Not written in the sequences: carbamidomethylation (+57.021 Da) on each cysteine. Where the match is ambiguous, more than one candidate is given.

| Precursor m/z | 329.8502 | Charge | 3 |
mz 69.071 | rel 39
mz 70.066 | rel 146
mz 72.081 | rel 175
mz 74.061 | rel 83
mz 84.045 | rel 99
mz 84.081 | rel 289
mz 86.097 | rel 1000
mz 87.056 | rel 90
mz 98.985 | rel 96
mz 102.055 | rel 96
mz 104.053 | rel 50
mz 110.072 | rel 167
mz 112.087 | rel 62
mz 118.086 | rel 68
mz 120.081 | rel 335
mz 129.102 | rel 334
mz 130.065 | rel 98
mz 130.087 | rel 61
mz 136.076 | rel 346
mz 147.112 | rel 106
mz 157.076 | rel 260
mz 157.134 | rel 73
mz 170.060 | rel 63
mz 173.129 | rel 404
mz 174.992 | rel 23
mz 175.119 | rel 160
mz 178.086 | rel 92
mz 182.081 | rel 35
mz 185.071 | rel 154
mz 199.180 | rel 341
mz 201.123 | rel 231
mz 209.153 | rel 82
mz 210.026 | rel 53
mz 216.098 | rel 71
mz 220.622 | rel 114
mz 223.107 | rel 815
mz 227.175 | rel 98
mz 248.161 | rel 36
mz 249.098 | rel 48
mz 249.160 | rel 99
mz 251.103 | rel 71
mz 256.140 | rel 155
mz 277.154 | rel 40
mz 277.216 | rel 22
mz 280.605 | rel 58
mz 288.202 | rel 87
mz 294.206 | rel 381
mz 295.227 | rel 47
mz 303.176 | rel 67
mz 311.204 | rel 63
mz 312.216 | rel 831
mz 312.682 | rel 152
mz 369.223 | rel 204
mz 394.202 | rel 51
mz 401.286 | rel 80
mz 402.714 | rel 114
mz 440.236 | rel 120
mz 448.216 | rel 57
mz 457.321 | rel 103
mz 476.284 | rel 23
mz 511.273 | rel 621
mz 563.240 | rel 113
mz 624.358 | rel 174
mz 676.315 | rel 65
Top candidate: SYLIAHQR (likely, 80%) / SYLLAHQR (unlikely, 20%)
I/L variants: identical fragment masses.
Precursor neutral mass: 986.529 Da
Interpreted peaks, taking the likeliest candidate:
- 86.097: Imm-L/I
- 223.107: a(2)
- 511.273: y(4)
- 136.076: Imm-Y
- 369.223: y(6)^2+
- 624.358: y(5)
- 110.072: Imm-H
- 175.119: y(1)
- 256.140: y(4)^2+
- 312.682: y(5)^2+
- 440.236: y(3)
- 220.622: y(3)^2+
- 84.045: Imm-Q-NH3
- 251.103: b(2)
- 303.176: y(2)
- 112.087: Imm-R-NH3

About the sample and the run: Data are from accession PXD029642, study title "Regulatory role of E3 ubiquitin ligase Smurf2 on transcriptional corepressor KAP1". Sample origin: Homo sapiens. The sample: strain: HEK293T; material: cells; genotype: FLAG-KAP1 overexpression. The enzyme used for digestion was trypsin. MS/MS on Q Exactive, fragmentation by HCD.